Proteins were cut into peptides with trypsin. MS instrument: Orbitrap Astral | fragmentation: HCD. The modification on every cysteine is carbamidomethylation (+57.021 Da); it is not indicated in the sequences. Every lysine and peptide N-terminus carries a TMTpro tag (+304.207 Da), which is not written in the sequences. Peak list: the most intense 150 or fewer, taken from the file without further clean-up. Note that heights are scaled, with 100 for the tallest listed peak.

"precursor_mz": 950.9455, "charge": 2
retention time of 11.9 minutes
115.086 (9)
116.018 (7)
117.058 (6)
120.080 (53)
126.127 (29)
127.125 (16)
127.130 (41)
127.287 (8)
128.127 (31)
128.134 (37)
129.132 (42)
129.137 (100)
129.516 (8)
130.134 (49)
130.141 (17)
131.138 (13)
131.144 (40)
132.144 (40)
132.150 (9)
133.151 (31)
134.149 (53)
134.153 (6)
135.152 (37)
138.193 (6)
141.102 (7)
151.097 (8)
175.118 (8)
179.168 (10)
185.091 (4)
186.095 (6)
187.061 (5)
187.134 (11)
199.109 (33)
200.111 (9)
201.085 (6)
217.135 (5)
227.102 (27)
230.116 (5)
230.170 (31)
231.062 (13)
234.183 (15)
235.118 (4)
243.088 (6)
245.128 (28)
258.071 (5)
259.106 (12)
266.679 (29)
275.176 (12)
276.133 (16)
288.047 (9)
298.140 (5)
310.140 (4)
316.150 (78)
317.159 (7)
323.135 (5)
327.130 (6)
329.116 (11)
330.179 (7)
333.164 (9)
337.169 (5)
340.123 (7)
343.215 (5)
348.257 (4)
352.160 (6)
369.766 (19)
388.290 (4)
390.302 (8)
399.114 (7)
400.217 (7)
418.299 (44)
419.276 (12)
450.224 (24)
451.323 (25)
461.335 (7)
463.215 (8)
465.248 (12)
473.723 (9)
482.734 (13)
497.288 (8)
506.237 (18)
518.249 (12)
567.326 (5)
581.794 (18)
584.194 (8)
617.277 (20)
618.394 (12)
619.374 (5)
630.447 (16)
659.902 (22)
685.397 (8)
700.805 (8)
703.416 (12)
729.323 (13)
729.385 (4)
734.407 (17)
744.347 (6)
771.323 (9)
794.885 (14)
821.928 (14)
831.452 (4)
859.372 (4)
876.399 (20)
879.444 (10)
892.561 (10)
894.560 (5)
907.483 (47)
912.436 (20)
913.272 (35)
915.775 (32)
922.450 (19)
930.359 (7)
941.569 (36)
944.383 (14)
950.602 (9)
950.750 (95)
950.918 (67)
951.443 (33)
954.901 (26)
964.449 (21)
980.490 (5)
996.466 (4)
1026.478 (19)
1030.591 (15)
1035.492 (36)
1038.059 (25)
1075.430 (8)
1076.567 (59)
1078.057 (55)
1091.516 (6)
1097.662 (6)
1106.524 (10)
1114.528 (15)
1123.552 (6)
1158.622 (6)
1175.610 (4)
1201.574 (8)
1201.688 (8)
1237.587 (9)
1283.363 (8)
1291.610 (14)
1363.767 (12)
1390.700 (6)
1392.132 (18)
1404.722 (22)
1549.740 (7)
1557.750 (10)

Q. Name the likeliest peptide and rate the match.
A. LSGGDDDAAGQFFPEA - 0.99

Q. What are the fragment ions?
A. Imm-F (120.080), reporter (126.127), reporter (127.125), reporter (127.130), reporter (128.127), reporter (128.134), reporter (129.132), reporter (129.137), reporter (130.134), reporter (130.141), reporter (131.138), reporter (131.144), reporter (132.144), reporter (132.150), reporter (133.151), reporter (134.149), reporter (134.153), reporter (135.152), y2-H2O+ (201.085), y3-H2O+ (298.140), y3+ (316.150), a1+ (390.302), b1+ (418.299), y4+ (463.215), b4+ (619.374), b5+ (734.407), b7+ (964.449), b8+ (1035.492), b9+ (1106.524), b11+ (1291.610)

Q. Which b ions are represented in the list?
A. b1, b4, b5, b7, b8, b9 and b11.

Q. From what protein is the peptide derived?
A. Annexin A6 (ANXA6, P08133), residues 320 to 335.

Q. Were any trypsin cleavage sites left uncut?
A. No missed cleavages.

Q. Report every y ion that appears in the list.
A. y3 and y4.